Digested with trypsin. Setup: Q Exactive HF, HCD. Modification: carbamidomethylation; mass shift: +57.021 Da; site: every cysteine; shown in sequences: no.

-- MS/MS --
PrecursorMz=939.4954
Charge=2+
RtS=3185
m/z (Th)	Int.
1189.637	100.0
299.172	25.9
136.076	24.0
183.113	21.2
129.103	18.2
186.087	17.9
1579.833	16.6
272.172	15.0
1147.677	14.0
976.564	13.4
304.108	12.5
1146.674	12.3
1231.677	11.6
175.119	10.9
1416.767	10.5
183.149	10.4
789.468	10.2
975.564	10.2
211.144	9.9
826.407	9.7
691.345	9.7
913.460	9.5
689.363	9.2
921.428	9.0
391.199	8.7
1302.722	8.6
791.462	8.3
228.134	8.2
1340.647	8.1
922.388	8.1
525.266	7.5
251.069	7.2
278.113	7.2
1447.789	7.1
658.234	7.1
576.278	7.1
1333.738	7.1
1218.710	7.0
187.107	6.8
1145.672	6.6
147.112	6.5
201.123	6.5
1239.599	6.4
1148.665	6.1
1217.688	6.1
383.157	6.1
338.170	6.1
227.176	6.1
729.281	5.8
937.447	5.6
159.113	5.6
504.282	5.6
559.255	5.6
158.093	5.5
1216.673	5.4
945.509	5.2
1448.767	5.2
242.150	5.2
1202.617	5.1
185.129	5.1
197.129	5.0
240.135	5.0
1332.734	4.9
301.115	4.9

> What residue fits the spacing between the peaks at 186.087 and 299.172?
The two peaks differ by 113.085; this matches leucine or isoleucine (L/I), residue mass 113.084.

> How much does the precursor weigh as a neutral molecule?
M = (m/z − 1.00728) × 2 = 1876.976 Da.

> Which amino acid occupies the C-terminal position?
R (arginine).

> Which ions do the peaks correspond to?
175.119  y_1
272.172  y_2
945.509  y_8
1189.637  y_10
1302.722  y_11
1416.767  y_12
1579.833  y_13
186.087  b_2
299.172  b_3
576.278  b_5
689.363  b_6
559.255  b_5-NH3
158.093  a_2
391.199  internal IYN
504.282  internal IYNI
136.076  Imm-Y

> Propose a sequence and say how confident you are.
NAIYNIPFFLENLGPR [99%]